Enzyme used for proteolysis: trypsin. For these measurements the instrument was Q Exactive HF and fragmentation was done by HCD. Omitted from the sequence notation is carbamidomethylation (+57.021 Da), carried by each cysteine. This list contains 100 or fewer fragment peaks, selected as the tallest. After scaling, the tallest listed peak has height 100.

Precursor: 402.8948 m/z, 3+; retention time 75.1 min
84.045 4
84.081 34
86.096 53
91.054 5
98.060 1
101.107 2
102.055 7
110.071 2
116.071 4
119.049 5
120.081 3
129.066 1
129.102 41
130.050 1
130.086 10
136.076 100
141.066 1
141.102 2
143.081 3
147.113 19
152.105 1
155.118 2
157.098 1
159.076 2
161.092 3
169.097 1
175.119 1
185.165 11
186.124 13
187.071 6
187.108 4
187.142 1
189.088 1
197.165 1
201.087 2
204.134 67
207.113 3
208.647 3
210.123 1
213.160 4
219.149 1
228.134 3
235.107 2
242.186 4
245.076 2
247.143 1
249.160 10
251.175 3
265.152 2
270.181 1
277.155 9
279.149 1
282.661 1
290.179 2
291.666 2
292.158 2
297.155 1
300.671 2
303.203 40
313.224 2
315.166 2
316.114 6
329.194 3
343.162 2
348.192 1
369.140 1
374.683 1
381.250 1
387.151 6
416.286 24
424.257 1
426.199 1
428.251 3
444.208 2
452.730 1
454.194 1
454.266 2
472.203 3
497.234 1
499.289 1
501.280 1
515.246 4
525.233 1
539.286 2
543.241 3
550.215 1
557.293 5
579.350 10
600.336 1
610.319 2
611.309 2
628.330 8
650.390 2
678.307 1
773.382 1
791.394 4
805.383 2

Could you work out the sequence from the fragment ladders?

The neutral mass is 1205.663 Da for the 3+ precursor at m/z 402.8948.

y ladder from the C-terminus, baseline water + proton = 19.018:
y1 147.113: +128.095 = K
y2 204.134: +57.021 = G
y3 303.203: +99.069 = V
y4 416.286: +113.083 = L/I
y5 579.350: +163.064 = Y
y6 650.390: +71.040 = A
Beyond the last y ion, up to the whole peptide (MH+): 556.28 = a gap, left open

We read the b series from the N-terminus, starting from a proton (1.007):
b2 242.186: +241.179 = a gap, perhaps K + L/I
b3 313.224: +71.038 = A
b4 428.251: +115.027 = D
b5 557.293: +129.042 = E
b6 628.330: +71.037 = A
b7 791.394: +163.064 = Y

These singly charged ions give only part of the sequence: [gap 241.179]ADEAYLVGK. L = Leu or Ile.

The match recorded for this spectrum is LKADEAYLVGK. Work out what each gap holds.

The gap of 241.179 is LK, calculated 241.179.
The whole peptide comes to 1205.666 Da, against 1205.663 measured.

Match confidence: 0.99
Peak annotations:
84.045 imm. E-H2O
84.081 imm. K-NH3
86.096 imm. L/I
101.107 imm. K
102.055 imm. E
129.102 y1-H2O
130.086 y1-NH3
136.076 imm. Y
147.113 y1
152.105 y3++
157.098 int VG
159.076 int AD-CO
185.165 int LV-CO
186.124 y2-H2O
187.071 int AD
187.108 y2-NH3
201.087 int EA
204.134 y2
207.113 int AY-CO
208.647 y4++
213.160 int LV
235.107 int AY
242.186 b2
245.076 int DE
249.160 int YL-CO
270.181 int LVG
277.155 int YL
279.149 b5++
290.179 y5++
303.203 y3
313.224 b3
315.166 int KAD
316.114 int ADE
348.192 int AYL
387.151 int ADEA
416.286 y4
428.251 b4
444.208 int KADE
539.286 b5-H2O
557.293 b5
579.350 y5
600.336 a6
610.319 b6-H2O
611.309 b6-NH3
628.330 b6
650.390 y6
773.382 b7-H2O
791.394 b7